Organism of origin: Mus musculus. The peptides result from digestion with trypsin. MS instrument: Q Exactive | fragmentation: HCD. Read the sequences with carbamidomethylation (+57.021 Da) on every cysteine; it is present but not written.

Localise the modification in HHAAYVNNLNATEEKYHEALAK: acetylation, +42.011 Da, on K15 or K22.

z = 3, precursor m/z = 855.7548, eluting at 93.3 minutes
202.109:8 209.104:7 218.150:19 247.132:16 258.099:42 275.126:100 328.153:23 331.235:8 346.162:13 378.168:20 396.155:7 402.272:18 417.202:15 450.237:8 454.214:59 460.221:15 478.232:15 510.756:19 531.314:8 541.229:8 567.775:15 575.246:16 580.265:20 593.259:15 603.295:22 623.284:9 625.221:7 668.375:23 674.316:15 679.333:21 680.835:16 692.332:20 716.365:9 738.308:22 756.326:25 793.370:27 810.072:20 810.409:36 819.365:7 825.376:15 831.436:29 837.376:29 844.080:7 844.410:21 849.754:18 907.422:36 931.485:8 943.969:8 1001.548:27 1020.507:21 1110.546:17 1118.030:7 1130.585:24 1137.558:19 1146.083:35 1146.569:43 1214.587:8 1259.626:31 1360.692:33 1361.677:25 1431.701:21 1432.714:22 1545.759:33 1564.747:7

The modification is placed on K15, which gives HHAAYVNNLNATEEK[Acetyl]YHEALAK. Compatible with y2 at 218.150, y6 at 668.375 and y7 at 831.436: K15. Not compatible: K22.

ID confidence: highly likely, 90%
Peak assignments:
| m/z | ion |
|---|---|
| 218.15 | y2 |
| 331.24 | y3 |
| 402.27 | y4 |
| 531.31 | y5 |
| 668.38 | y6 |
| 831.44 | y7 |
| 1001.55 | y8 |
| 1130.59 | y9 |
| 1259.63 | y10 |
| 1360.69 | y11 |
| 680.84 | y11++ |
| 1431.70 | y12 |
| 716.37 | y12++ |
| 1545.76 | y13 |
| 943.97 | y16++ |
| 1110.55 | y19++ |
| 1146.08 | y20++ |
| 1214.59 | y21++ |
| 810.07 | y21+++ |
| 275.13 | b2 |
| 346.16 | b3 |
| 417.20 | b4 |
| 209.10 | b4++ |
| 580.27 | b5 |
| 679.33 | b6 |
| 793.37 | b7 |
| 907.42 | b8 |
| 454.21 | b8++ |
| 1020.51 | b9 |
| 510.76 | b9++ |
| 567.78 | b10++ |
| 603.30 | b11++ |
| 1118.03 | b19++ |
| 1137.56 | y20-NH3++ |
| 328.15 | b3-H2O |
| 247.13 | a2 |
| 849.75 | precursor-H2O+++ |
| 810.41 | y21+++ isotope |
| 1432.71 | y12 isotope |